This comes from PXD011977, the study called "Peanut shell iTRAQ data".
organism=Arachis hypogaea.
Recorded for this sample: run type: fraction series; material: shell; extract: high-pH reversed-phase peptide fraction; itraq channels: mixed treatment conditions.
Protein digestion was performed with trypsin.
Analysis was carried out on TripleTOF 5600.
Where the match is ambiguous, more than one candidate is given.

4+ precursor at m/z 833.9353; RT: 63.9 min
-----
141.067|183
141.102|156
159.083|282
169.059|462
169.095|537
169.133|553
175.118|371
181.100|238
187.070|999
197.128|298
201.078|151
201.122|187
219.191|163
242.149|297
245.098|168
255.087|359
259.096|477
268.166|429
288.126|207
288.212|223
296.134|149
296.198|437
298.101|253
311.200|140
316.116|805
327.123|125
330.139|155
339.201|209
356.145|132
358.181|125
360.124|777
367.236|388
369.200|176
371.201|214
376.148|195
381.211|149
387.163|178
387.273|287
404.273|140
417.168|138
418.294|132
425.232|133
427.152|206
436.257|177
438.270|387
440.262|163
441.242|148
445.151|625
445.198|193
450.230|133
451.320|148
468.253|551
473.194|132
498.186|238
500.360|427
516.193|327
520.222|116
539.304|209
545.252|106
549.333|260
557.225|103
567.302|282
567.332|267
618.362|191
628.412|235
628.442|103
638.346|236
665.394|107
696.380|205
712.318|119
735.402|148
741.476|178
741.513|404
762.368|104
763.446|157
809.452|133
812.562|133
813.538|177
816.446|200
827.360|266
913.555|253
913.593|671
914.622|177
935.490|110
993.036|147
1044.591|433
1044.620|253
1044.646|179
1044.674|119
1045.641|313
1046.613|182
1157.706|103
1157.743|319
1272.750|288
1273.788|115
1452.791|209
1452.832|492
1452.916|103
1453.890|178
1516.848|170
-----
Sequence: [+42.0106]-SGEEAPVVAAEPVAPAIGEPM[+15.9949]DIMTALQLVLR (0.90)
Mods: acetylation on the N-terminus and oxidation on M21
Calculated monoisotopic mass: 3331.7044 Da
Precursor error: +2.3 ppm
Bonds covered: 15 of 31
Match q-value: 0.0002
Protein's organism: Arachis hypogaea
Measured neutral mass: 3331.712 Da
Stretches of unproven order: S1-G2, P6-V7, V8-E19, P20-M21, T25-A26, V30-L31
Annotation: [(169.059, "b2-H2O"), (175.118, "y1"), (187.070, "b2"), (242.149, "VAA internal"), (268.166, "APV internal"), (296.198, "PVV internal"), (298.101, "b3-H2O"), (316.116, "b3"), (339.201, "VAPA internal"), (360.124, "PM[+15.9949]D internal"), (367.236, "APVV internal"), (387.273, "y3"), (427.152, "b4-H2O"), (436.257, "PVAPA internal"), (438.270, "PVVAA internal"), (445.151, "b4"), (498.186, "b5-H2O"), (500.360, "y4"), (516.193, "b5"), (628.412, "y5"), (712.318, "b7"), (741.513, "y6"), (913.593, "y8"), (935.490, "y17-NH3++"), (1044.620, "y9"), (1157.706, "y10"), (1272.750, "y11"), (1452.832, "y13-CH4SO"), (1516.848, "y13")]